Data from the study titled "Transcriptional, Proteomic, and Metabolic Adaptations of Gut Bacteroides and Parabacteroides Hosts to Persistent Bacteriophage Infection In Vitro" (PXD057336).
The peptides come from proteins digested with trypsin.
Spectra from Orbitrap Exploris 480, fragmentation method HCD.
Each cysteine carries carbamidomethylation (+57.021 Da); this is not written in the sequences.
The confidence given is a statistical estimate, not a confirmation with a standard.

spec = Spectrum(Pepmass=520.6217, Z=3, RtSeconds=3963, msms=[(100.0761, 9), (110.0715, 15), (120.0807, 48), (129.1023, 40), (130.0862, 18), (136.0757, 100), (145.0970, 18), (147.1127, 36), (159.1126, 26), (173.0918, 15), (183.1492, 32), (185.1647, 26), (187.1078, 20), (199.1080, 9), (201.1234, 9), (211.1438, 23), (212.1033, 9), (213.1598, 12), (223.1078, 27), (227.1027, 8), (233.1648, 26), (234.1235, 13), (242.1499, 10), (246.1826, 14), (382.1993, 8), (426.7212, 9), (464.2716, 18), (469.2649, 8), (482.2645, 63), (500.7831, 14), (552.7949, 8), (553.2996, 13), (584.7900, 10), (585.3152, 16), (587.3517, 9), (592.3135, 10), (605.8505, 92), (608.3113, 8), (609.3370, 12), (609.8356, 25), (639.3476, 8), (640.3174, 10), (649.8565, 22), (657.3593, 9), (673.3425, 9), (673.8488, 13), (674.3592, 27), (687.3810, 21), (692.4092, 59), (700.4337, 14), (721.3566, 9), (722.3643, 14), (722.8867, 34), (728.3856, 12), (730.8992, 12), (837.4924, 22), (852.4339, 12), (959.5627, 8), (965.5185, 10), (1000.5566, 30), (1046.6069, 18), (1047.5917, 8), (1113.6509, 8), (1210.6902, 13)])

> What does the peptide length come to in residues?
Length: 13 residues.

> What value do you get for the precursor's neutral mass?
Subtract 1.00728 from the m/z and multiply the result by 3: 1558.843 Da.

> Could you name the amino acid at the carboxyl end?
K, that is, lysine.

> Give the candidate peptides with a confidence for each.
  VSYPIYHINNIVK (near certain, 99%)

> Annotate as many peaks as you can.
147.1127	y1
246.1826	y2
587.3517	y5
700.4337	y6
837.4924	y7
1000.5566	y8
500.7831	y8²⁺
1113.6509	y9
1210.6902	y10
605.8505	y10²⁺
687.3810	y11²⁺
730.8992	y12²⁺
187.1078	b2
129.1023	y1-H2O
130.0862	y1-NH3
159.1126	a2
110.0715	imm H
136.0757	imm Y

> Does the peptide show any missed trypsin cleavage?
There are none.

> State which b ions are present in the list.
b2.

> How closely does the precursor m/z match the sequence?
theoretical_mz=520.6242; error=-4.8 ppm.